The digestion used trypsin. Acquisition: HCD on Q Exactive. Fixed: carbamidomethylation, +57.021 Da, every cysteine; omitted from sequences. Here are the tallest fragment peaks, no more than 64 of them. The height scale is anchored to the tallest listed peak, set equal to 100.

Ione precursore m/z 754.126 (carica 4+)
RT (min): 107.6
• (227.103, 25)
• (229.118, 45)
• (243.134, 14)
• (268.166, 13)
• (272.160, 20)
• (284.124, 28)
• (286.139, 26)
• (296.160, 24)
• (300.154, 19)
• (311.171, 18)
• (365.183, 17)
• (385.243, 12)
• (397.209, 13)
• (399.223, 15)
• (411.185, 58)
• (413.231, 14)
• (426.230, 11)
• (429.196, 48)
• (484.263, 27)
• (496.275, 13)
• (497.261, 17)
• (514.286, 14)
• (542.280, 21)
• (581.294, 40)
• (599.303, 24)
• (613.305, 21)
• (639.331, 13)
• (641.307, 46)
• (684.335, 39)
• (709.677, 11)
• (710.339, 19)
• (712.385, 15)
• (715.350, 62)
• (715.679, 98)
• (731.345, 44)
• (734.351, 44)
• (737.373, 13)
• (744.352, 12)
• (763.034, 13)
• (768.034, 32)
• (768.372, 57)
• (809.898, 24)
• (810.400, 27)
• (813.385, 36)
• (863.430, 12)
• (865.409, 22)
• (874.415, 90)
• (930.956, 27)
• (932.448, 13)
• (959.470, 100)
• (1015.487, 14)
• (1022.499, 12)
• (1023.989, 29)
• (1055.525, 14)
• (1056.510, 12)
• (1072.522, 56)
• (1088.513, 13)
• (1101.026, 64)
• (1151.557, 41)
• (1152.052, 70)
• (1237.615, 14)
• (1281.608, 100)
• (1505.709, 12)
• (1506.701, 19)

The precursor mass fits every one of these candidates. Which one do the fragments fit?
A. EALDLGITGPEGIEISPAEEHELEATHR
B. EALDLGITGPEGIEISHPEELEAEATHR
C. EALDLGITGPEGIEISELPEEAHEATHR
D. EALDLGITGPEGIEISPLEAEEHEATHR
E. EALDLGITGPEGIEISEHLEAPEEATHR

B fits best. Matched b and y fragment ions: 19 for A, 24 for B, 19 for C, 19 for D and 19 for E.

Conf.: 99%
Annotation:
int(PE): 227.103
int(LD): 229.118
int(IE): 243.134
int(GIT): 272.160
int(GPE): 284.124
int(DLG): 286.139
b3-H2O: 296.160
int(ALD): 300.154
int(LGIT): 385.243
int(PEGI): 397.209
int(LDLG): 399.223
b4-H2O: 411.185
y3: 413.231
b4: 429.196
y4: 484.263
a5: 514.286
b5: 542.280
b6-H2O: 581.294
b6: 599.303
y5: 613.305
int(PEGIEI): 639.331
y11^2+: 641.307
y6: 684.335
b7: 712.385
y19^3+: 715.350
y19^3+ isotope: 715.679
y20^3+: 734.351
y13-H2O^2+: 744.352
y21^3+: 768.034
y21^3+ isotope: 768.372
y14^2+: 809.898
y14^2+ isotope: 810.400
y7: 813.385
y15-H2O^2+: 865.409
y15^2+: 874.415
y16^2+: 930.956
y17^2+: 959.470
y18-NH3^2+: 1015.487
y18^2+: 1023.989
y9: 1055.525
y19^2+: 1072.522
y20^2+: 1101.026
y21^2+: 1151.557
y21^2+ isotope: 1152.052
y11: 1281.608
y13: 1505.709
y13 isotope: 1506.701